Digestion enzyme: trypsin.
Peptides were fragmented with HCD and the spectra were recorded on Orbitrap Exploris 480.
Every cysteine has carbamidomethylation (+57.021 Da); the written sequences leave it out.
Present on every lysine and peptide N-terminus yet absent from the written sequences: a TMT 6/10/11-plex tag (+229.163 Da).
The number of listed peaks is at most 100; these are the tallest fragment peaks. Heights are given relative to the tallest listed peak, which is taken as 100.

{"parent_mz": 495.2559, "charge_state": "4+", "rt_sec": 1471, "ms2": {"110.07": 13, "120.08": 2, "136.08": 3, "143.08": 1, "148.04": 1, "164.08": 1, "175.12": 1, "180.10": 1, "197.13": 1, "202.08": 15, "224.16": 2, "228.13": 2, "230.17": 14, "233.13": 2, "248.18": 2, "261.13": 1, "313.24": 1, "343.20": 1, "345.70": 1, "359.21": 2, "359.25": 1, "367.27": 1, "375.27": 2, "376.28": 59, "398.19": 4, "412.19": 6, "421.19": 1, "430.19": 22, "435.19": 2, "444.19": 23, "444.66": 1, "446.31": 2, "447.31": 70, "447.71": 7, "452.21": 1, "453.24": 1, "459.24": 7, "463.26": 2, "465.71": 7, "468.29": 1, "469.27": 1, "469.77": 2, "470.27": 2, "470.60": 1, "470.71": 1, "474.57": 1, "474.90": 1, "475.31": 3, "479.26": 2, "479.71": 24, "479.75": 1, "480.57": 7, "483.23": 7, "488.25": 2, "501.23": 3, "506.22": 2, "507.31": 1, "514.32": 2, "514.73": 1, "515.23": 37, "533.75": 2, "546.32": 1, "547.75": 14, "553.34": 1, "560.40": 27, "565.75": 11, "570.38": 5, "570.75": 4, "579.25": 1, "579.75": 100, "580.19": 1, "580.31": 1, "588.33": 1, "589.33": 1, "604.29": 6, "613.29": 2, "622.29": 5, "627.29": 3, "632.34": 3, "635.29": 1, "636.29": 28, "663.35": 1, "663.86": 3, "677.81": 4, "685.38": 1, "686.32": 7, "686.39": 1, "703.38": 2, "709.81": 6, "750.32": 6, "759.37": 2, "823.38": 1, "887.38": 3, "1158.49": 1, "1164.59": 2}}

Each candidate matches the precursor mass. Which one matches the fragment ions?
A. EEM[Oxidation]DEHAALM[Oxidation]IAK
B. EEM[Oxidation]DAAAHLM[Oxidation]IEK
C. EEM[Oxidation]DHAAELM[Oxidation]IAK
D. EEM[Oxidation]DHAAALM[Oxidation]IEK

Candidate C. Ion matches (b and y): 12 for A, 5 for B, 17 for C and 10 for D.

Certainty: 0.99
Matched peaks:
| m/z | ion |
|---|---|
| 110.07 | H immonium |
| 143.08 | int AA |
| 224.16 | y2^2 |
| 230.17 | intact tag |
| 233.13 | int LM[Oxidation]-28 |
| 261.13 | int LM[Oxidation] |
| 359.21 | b1 |
| 359.25 | y1-17 |
| 376.28 | y1 |
| 435.19 | b5-18^2 |
| 444.19 | b5^2 |
| 447.31 | y2 |
| 470.71 | b6-18^2 |
| 479.26 | p-64^4 |
| 479.71 | b6^2 |
| 488.25 | b2 |
| 506.22 | b7-18^2 |
| 514.32 | y8-64^2 |
| 515.23 | b7^2 |
| 546.32 | y8^2 |
| 560.40 | y3 |
| 570.75 | b8-18^2 |
| 579.75 | b8^2 |
| 627.29 | b9-18^2 |
| 635.29 | b3 |
| 636.29 | b9^2 |
| 663.35 | y10-18^2 |
| 686.32 | b4-64 |
| 709.81 | b10^2 |
| 750.32 | b4 |
| 823.38 | b5-64 |
| 887.38 | b5 |
| 1158.49 | b8 |